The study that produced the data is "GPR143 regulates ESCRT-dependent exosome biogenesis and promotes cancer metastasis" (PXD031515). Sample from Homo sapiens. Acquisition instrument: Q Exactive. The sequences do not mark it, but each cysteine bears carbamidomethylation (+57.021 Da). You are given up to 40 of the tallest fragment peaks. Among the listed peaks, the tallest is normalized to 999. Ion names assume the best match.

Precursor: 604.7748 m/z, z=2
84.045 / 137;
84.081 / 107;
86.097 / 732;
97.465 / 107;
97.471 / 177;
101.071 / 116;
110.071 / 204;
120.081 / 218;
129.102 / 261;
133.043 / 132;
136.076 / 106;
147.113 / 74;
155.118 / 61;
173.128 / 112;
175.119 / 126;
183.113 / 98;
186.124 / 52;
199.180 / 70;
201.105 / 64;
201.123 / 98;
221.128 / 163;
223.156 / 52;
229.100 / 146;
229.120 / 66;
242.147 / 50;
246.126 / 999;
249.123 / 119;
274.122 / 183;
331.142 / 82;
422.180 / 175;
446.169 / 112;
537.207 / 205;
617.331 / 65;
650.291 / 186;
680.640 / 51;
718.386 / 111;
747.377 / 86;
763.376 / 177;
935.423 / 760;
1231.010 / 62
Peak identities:
Imm-L/I	86.097
a1	133.043
y1	175.119
internal DL-CO	201.123
internal DL	229.120
a2	246.126
b2	274.122
b3	331.142
y3	422.180
b4	446.169
y4	537.207
y5	650.291
y6	763.376
y8	935.423
Peptide candidates:
  CLGDLLDCSR, probability 99%
Mods: only the fixed ones | Molecular formula: C47H81N15O18S2 | Precursor error: +2.1 ppm | Explained intensity: 58% | Bonds covered: 7 of 9 | Protein: Leucine-rich repeats and immunoglobulin-like domains protein 3 (LRIG3, Q6UXM1) | Location: 53-62 | Protein's organism: Homo sapiens | Order taken from the database: C1-L2, C8-S9